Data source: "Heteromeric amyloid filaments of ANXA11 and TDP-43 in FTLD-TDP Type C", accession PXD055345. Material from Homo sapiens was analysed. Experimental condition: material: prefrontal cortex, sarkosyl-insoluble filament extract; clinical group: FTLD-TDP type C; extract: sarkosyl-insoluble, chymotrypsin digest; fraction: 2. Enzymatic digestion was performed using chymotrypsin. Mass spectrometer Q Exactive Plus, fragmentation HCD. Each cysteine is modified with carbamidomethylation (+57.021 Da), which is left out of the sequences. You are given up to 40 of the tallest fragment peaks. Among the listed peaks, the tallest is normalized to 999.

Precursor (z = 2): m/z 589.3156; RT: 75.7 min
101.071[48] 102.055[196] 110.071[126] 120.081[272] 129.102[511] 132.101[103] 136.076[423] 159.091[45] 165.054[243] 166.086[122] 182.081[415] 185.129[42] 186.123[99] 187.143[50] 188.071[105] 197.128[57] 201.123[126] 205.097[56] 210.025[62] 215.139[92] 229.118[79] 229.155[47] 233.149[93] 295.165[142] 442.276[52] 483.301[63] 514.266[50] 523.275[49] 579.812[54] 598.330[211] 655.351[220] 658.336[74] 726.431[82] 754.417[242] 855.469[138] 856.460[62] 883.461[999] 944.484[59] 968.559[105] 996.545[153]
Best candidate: RLNVDGVEIY
Match confidence: 0.99
Other contenders: n/a
Modifications: none; Elemental formula: C52H84N14O17; Monoisotopic mass: 1176.6139 Da; Mass error: +2.3 ppm; Explained intensity: 56%; Bonds covered: 6 of 9; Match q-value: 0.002; Taxon: Homo sapiens; Observed mass: 1176.617 Da; Order taken from the database: R1-V4
Ions assigned:
ion	m/z
y1	182.081
y2	295.165
y4	523.275
b4	483.301
b5	598.330
b6	655.351
b7	754.417
b8	883.461
b9	996.545
a8	855.469
int. VE-CO	201.123
int. VE	229.118
imm(E)	102.055
imm(Y)	136.076